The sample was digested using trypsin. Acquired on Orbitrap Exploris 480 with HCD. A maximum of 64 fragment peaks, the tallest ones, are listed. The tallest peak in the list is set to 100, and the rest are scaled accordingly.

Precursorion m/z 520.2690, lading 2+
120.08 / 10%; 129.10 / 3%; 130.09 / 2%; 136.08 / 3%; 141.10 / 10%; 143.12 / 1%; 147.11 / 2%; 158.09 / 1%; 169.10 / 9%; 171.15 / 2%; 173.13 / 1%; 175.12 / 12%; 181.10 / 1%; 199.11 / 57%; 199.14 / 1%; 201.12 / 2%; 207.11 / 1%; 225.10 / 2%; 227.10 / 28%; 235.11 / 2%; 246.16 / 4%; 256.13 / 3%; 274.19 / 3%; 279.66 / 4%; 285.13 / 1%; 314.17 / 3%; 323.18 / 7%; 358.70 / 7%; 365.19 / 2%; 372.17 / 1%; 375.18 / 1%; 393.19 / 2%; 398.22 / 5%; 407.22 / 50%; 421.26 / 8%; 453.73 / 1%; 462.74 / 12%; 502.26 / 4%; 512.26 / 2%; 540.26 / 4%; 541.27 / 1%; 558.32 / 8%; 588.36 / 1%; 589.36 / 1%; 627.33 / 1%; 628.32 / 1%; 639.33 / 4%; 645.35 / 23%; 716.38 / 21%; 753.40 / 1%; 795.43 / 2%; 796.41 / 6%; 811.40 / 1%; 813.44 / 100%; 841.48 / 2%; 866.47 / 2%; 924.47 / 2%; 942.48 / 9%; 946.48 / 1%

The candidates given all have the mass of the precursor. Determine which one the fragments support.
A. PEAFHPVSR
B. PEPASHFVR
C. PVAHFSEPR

The answer is B. Counting the matched b and y ions gives 5 for A, 13 for B and 3 for C.

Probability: 99%
Annotated peaks:
ion	m/z
y1	175.12
y2	274.19
y3	421.26
y4	558.32
y4++	279.66
y5	645.35
y5++	323.18
y6	716.38
y6++	358.70
y7	813.44
y7++	407.22
y8	942.48
b2	227.10
y1-NH3	158.09
y5-H2O	627.33
y5-NH3	628.32
y5-H2O++	314.17
y7-H2O	795.43
y7-NH3	796.41
y7-H2O++	398.22
y8-H2O	924.47
y8-H2O++	462.74
a2	199.11
int PA-CO	141.10
int PA	169.10
int SH	225.10
int PAS	256.13
int HF	285.13
int SHF	372.17
int PASH	393.19
int PASHF	540.26
int PASHFV	639.33
immonium F	120.08